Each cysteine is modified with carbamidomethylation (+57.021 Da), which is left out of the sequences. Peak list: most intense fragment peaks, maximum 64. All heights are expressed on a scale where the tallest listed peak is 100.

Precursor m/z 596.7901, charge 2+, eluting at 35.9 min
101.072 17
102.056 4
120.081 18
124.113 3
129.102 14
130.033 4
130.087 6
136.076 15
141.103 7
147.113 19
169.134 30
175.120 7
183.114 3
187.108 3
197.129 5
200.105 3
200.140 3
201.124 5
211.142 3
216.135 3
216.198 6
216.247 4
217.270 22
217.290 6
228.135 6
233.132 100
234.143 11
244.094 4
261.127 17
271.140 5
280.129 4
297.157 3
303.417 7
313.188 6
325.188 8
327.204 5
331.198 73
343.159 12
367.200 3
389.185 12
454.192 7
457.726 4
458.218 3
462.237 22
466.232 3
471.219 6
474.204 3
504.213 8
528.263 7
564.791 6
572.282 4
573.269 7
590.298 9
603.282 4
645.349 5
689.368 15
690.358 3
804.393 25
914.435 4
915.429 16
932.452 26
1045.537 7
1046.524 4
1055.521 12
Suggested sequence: M[+15.9949]LQDVQMPSK
Confidence in the match: confident, 99%
Could also be: none close
PTMs: oxidation on M1; Formula: C49H85N13O17S2; Calculated mass: 1191.5628 Da; Precursor error: +2.4 ppm; Explained intensity: 70%; Bond coverage: 9 of 9; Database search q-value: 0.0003; Organism: Mus musculus; Observed mass: 1191.566 Da
Annotated peaks:
101.072 17 imm. Q
102.056 4 n/a
120.081 18 n/a
124.113 3 n/a
129.102 14 y1-18
130.033 4 n/a
130.087 6 y1-17
136.076 15 n/a
141.103 7 n/a
147.113 19 y1
169.134 30 n/a
175.120 7 n/a
183.114 3 n/a
187.108 3 n/a
197.129 5 b2-64
200.105 3 n/a
200.140 3 int(VQ-28)
201.124 5 n/a
211.142 3 n/a
216.135 3 y2-18
216.198 6 n/a
216.247 4 n/a
217.270 22 n/a
217.290 6 n/a
228.135 6 int(VQ)
233.132 100 a2
234.143 11 y2
244.094 4 int(QD)
261.127 17 b2
271.140 5 n/a
280.129 4 n/a
297.157 3 n/a
303.417 7 n/a
313.188 6 y3-18
325.188 8 b3-64
327.204 5 n/a
331.198 73 y3
343.159 12 int(QDV)
367.200 3 n/a
389.185 12 b3
454.192 7 n/a
457.726 4 y8-18(2+)
458.218 3 y8-17(2+)
462.237 22 y4
466.232 3 n/a
471.219 6 int(QDVQ)
474.204 3 int(DVQM)
504.213 8 b4
528.263 7 n/a
564.791 6 prec-64(2+)
572.282 4 y5-18
573.269 7 y5-17
590.298 9 y5
603.282 4 b5
645.349 5 n/a
689.368 15 y6
690.358 3 n/a
804.393 25 y7
914.435 4 y8-18
915.429 16 y8-17
932.452 26 y8
1045.537 7 y9
1046.524 4 n/a
1055.521 12 n/a

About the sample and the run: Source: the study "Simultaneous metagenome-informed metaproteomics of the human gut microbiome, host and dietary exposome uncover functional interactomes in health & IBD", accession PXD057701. The study's record names Homo sapiens and Mus musculus. Cleavage enzyme: trypsin. The fragmentation method was HCD.